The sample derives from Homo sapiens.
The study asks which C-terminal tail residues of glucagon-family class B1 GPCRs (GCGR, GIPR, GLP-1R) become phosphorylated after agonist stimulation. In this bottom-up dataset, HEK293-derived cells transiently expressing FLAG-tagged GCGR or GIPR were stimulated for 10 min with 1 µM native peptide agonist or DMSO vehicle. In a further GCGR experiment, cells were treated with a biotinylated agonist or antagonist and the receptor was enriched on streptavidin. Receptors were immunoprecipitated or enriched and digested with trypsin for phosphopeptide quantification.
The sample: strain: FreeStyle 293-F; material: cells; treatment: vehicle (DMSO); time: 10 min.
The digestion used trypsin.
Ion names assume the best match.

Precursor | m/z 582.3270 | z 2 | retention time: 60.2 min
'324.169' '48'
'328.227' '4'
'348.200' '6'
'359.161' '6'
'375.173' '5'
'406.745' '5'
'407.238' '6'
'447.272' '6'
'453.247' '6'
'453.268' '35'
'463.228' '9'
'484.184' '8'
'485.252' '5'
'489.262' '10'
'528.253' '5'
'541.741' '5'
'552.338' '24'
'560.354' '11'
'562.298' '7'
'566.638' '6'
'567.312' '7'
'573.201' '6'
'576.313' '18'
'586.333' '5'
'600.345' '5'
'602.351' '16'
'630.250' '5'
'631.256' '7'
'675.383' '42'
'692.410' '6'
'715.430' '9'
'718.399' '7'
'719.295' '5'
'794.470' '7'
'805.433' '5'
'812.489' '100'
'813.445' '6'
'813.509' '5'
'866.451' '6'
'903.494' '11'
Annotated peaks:
489.26 y4
602.35 y5 +I
715.43 y6 +L
812.49 y7 +P
406.75 y7^2
562.30 b4
675.38 b5 +I
903.49 b7 +EV
794.47 y7-H2O
324.17 a2
453.27 internal PLIE
552.34 internal PLIEV
Sequences that fit: {"(cam)-FFPLIEVNK": "medium, 70%", "something unlisted": "very low, 30%"}